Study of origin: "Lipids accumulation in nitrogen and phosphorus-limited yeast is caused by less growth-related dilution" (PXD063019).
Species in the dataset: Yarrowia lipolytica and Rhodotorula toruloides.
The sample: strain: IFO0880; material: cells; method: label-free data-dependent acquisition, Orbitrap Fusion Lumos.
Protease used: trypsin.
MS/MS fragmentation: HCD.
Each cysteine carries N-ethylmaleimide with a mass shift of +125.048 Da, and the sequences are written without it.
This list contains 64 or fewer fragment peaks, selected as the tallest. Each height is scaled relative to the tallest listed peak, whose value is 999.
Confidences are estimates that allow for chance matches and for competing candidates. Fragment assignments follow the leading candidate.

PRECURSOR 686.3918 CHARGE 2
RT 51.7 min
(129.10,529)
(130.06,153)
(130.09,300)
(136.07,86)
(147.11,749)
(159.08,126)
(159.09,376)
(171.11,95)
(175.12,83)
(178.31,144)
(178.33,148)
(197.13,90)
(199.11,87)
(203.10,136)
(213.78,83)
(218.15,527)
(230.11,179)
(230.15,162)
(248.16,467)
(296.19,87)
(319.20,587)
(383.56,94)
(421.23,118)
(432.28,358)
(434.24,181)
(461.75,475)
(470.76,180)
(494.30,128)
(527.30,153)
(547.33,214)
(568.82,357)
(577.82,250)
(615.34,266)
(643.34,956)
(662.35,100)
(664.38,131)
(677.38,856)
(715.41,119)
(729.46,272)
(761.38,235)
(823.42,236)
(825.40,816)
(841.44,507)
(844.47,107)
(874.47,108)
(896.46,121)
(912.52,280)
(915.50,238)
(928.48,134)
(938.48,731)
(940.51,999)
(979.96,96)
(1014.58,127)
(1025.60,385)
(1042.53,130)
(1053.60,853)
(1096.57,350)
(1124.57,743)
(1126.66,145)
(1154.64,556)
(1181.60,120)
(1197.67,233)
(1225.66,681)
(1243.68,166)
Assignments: 147.11: y1 +K; 218.15: y2 +A; 319.20: y3 +T; 432.28: y4 +L; 729.46: y7 +PTV; 643.34: b6; 841.44: b8 +PT; 421.23: b8^2+; 940.51: b9 +V; 470.76: b9^2+; 1053.60: b10 +L; 527.30: b10^2+; 1154.64: b11 +T; 577.82: b11^2+; 1225.66: b12 +A; 129.10: y1-H2O; 130.09: y1-NH3; 1197.67: y12-H2O; 823.42: b8-H2O; 461.75: b9-H2O^2+; 568.82: b11-H2O^2+; 615.34: a6; 912.52: a9; 1025.60: a10; 677.38: parent-H2O^2+; 171.11: internal GI; 199.11: internal PT
Candidates:
  RGQMGIPTVLTAK (near certain, 99%)
Calculated mass: 1370.7704 Da
Precursor error: -1.0 ppm
Explained intensity: 61%
Order taken from the database: R1-I6, P7-T8
Another precursor seems to contribute: RYYQVDLWTK (2+), giving 248.16: y2; 434.24: y3; 547.33: y4; 662.35: y5; 825.40: b6; 938.48: b7